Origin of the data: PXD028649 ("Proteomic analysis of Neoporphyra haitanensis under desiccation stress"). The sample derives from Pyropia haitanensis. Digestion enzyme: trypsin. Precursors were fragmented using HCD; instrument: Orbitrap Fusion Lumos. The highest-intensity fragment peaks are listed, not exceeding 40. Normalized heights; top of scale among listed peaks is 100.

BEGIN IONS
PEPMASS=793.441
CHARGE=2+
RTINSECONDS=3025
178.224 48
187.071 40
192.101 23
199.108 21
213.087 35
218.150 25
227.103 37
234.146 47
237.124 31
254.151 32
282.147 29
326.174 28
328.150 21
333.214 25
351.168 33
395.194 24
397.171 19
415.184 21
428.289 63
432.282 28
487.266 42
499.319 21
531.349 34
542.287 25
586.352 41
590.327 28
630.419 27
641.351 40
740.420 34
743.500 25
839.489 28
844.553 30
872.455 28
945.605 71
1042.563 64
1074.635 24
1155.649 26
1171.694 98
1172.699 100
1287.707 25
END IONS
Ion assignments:
* 1172.699 = y11 isotope
* 1171.694 = y11
* 945.605 = y9
* 234.146 = y2
* 586.352 = y11++
* 641.351 = PETTLV internal
* 187.071 = b2
* 531.349 = y5
* 844.553 = y8
* 282.147 = b3-H2O
* 432.282 = y4
* 326.174 = LDP internal
* 630.419 = y6
* 333.214 = y3
* 743.500 = y7
* 1074.635 = y10
* 415.184 = b4
* 328.150 = PET internal
* 397.171 = b4-H2O
Leading candidate: EGLDPETTLVVVVSK 99%
Backbone bonds with an ion: 11 of 14
Protein: Uncharacterized protein (I4F81_005154, A0ACC3BY12)
Residues: 205-219